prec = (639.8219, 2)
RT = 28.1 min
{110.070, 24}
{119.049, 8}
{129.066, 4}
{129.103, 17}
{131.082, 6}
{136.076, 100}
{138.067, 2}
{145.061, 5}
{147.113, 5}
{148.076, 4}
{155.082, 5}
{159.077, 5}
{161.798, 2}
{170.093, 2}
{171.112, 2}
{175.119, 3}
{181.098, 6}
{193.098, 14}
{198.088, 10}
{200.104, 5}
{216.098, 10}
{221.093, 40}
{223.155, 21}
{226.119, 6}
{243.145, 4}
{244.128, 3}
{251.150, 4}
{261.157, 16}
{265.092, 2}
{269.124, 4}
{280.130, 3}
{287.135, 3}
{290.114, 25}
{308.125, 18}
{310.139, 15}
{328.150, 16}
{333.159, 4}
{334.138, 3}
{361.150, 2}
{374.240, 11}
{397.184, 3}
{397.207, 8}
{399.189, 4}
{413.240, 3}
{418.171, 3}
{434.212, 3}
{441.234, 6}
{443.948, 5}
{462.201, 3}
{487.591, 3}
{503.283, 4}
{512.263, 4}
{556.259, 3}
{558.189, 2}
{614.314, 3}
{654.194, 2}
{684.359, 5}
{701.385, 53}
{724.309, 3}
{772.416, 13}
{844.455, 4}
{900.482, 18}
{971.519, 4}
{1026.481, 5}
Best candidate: YGSAGAAPTELNK (confident)
Mods: none
Chemical formula: C55H87N15O20
Cleavages seen: 9 of 12
From protein: BIG2 domain-containing protein (HMPREF9195_01118, A0AA87TEW6)
Neutral mass: 1277.629 Da
Peaks accounted for: 136.076 = imm. Y; 701.385 = y(6); 221.093 = b(2); 290.114 = b(3)-18; 900.482 = y(9); 308.125 = b(3); 129.103 = y(1)-18; 261.157 = y(2); 328.150 = int PTE; 310.139 = int PTE-18; 193.098 = a(2); 772.416 = y(7); 374.240 = y(3); 216.098 = int GSA; 198.088 = int GSA-18; 131.082 = int SA-28; 441.234 = int PTEL; 159.077 = int SA; 147.113 = y(1); 200.104 = int AGA; 145.061 = int GS; 684.359 = y(6)-17; 971.519 = y(10); 399.189 = int APTE; 243.145 = y(2)-18; 129.066 = int AG; 503.283 = y(4); 244.128 = y(2)-17; 280.130 = a(3); 287.135 = int SAGA; 418.171 = b(5)-18; 361.150 = b(4)-18

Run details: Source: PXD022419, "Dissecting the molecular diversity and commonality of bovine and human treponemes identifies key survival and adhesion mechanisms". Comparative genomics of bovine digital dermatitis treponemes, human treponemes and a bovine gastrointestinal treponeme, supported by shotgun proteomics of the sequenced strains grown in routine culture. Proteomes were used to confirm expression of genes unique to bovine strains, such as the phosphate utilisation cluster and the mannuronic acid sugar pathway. Sample conditions: material: cell pellet. Protease: trypsin. Recorded on Q Exactive.